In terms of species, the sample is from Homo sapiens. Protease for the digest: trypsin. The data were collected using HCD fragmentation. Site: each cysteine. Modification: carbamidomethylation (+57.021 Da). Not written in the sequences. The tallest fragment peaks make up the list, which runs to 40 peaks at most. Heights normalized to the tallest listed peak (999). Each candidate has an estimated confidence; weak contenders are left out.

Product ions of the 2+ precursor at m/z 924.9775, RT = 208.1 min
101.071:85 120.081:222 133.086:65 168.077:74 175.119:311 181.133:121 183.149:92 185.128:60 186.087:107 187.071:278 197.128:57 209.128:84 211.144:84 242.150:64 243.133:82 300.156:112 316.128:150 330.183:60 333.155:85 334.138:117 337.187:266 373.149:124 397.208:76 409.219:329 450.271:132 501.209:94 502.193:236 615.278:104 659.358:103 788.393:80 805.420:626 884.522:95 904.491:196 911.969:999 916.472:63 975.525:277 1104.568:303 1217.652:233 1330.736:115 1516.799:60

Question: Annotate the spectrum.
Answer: y1 = 175.119, y3 = 409.219, y7 = 805.420, y8 = 904.491, y9 = 975.525, y10 = 1104.568, y11 = 1217.652, y12 = 1330.736, y14 = 1516.799, b2 = 186.087, b3 = 333.155, y7-NH3 = 788.393, b2-H2O = 168.077, b3-NH3 = 316.128, b4-NH3 = 373.149, b5-H2O = 501.209, b5-NH3 = 502.193, b6-NH3 = 615.278, a1 = 101.071, p-NH3^2+ = 916.472, internal-PL-CO = 183.149, internal-LA = 185.128, internal-GE = 187.071, internal-VP = 197.128, internal-PL = 211.144, internal-EL = 243.133, internal-GEL = 300.156, internal-FGE = 334.138, internal-Q(+0.98)AVP = 397.208, immonium F = 120.081

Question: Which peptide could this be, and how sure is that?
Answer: QGFGELLQ(+0.98)AVPLADSFR (99%)